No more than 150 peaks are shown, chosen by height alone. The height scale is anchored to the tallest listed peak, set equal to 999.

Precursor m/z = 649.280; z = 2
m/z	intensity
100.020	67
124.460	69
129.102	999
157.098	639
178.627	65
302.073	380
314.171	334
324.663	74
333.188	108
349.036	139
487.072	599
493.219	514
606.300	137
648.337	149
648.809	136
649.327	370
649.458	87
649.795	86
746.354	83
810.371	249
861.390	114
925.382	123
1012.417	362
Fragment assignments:
mz,ion
333.188,y3 +SAR
493.219,y4 +C[+57.0215]
606.300,y5 +I
810.371,y7 +GM[+15.9949]
925.382,y8 +D
1012.417,y9 +S
157.098,b2 +GV
861.390,y8-CH4SO
129.102,a2
Possible sequences:
1. GVESDGM[+15.9949]IC[+57.0215]SAR, 99%
Modifications: oxidation on M7 and carbamidomethylation on C9; Molecular formula: C49H84N16O21S2; Bonds covered: 7 of 11; From protein: tRNA-binding protein (BSQ49_07950, A0A3S6QQ02); Stretches of unproven order: G1-V2, G6-M7, S10-R12

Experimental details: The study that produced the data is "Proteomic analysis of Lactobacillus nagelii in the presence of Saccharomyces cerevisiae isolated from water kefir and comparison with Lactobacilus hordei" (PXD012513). Recorded for this sample: organism: Liquorilactobacillus hordei; strain: TMW 1.1822; material: whole culture cells; treatment: none (single culture); time: 10 hour; medium: water kefir medium. Enzyme used for proteolysis: trypsin. Peptides were fragmented with HCD and the spectra were recorded on Q Exactive HF.